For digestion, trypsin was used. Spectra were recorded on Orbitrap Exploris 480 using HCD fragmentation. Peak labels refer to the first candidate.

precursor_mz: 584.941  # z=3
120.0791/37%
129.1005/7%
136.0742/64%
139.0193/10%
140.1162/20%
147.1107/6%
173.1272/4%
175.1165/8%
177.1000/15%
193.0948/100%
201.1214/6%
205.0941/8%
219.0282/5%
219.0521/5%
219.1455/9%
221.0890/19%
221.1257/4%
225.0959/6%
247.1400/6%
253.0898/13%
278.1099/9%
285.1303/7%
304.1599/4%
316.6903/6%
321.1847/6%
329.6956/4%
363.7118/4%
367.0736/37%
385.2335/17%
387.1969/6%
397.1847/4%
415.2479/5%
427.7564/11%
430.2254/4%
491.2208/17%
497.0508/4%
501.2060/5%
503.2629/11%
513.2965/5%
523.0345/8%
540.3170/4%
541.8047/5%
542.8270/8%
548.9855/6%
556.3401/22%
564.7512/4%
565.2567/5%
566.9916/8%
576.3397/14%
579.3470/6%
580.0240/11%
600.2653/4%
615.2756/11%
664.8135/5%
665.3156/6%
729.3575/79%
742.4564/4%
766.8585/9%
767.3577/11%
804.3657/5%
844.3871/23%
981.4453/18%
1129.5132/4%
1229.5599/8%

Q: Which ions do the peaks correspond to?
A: y1 +R (175.1165); y4 +AAW (503.2629); y6 +PE (729.3575); y7 +D (844.3871); y8 +H (981.4453); y8 2+ (491.2208); y9 2+ +F (564.7512); y10 +T (1229.5599); y10 2+ (615.2756); y11 2+ +V (664.8135); y13 2+ +GF (766.8585); b2 +GY (221.0890); b3 +G (278.1099); a2 (193.0948); internal-VT-CO (173.1272); internal-GF-CO (177.1000); internal-VT (201.1214); internal-GF (205.0941); internal-FV-CO (219.1455); internal-HD-CO (225.0959); internal-FV (247.1400); internal-HD (253.0898); internal-FH (285.1303); internal-GFV (304.1599); internal-TFHD (501.2060); immonium F (120.0791); immonium Y (136.0742); y9 2+ isotope (565.2567); y11 2+ isotope (665.3156); y13 2+ isotope (767.3577)

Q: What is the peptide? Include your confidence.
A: GYGFVTFHDPEAAWR
Reliability: very high
Alternatives: none close

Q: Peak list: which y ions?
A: y1, y4, y6, y7, y8, y9, y10, y11 and y13.

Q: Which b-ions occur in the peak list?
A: b2 and b3.

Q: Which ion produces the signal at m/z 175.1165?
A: The annotation at m/z 175.1165 is y1, which stands for the last residue (R), charge 1+.

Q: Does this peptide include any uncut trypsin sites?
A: None were missed.